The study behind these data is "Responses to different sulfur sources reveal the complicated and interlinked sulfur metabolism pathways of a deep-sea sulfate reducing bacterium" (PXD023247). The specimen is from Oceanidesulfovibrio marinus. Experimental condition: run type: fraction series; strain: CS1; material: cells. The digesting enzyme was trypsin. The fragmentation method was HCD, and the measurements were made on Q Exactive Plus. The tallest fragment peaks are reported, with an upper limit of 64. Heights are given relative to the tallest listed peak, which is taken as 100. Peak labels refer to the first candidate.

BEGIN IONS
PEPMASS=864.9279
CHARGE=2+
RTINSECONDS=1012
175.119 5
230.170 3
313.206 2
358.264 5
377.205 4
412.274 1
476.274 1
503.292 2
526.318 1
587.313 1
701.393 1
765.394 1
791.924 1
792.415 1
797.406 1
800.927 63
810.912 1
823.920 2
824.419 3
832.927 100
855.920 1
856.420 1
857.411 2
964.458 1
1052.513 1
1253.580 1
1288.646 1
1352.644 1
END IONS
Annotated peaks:
175.12 y1
230.17 intact tag
377.21 b1
412.27 b2-CH4SO
476.27 b2
526.32 b3-CH4SO
701.39 y7-CH4SO
765.39 y7
832.93 precursor-CH4SO(2+)
855.92 precursor-H2O(2+)
856.42 precursor-NH3(2+)
964.46 b7
1052.51 y10
1253.58 y12
1288.65 y13-CH4SO
1352.64 y13
Likeliest peptide: (+229.16)-M(+15.99)VNSGTEATM(+15.99)SALR [0.90]
Elemental formula: C66[13C]4H122N19[15N]O26S2; Explained intensity: 60%; Bonds covered: 5 of 13; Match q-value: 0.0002; Protein match: Glutamate-1-semialdehyde 2,1-aminomutase (hemL, A0A6P1ZE28); Location: 111-124; Species: Oceanidesulfovibrio marinus; Stretches of unproven order: N3-S4, G5-E7, A8-L13